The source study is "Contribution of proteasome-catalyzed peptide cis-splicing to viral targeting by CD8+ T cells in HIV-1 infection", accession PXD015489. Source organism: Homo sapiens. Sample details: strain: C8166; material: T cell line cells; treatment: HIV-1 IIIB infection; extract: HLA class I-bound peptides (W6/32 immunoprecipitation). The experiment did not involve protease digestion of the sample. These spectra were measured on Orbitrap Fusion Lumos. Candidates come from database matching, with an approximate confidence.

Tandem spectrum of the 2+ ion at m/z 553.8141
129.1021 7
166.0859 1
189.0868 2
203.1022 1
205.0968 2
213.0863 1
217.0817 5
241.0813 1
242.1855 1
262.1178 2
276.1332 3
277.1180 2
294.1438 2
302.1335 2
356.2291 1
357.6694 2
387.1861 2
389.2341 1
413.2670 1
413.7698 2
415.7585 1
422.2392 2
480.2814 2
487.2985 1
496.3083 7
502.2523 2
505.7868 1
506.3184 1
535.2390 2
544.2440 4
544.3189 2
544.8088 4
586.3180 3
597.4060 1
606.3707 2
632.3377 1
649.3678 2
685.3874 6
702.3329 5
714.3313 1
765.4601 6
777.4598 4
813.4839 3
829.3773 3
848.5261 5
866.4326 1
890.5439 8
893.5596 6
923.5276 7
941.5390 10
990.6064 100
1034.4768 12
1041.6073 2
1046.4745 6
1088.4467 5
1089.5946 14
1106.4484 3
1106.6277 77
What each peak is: 166.0859: y1, 189.0868: a2, 217.0817: b2, 276.1332: y2-H2O, 277.1180: y2-NH3, 294.1438: y2, 389.2341: y6 2+, 422.2392: y3, 544.8088: precursor-H2O 2+, 586.3180: b5, 632.3377: y5-NH3, 649.3678: y5, 685.3874: b6, 777.4598: y6, 813.4839: b7, 890.5439: y7, 923.5276: b8-H2O, 941.5390: b8
Assignment: SEIKQVKQF
Conf.: 99%
Modified residues: none; Error: +0.4 ppm; Cleavages seen: 7 of 8; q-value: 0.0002; Observed mass: 1105.614 Da; Order not fixed by the main ion series: S1-E2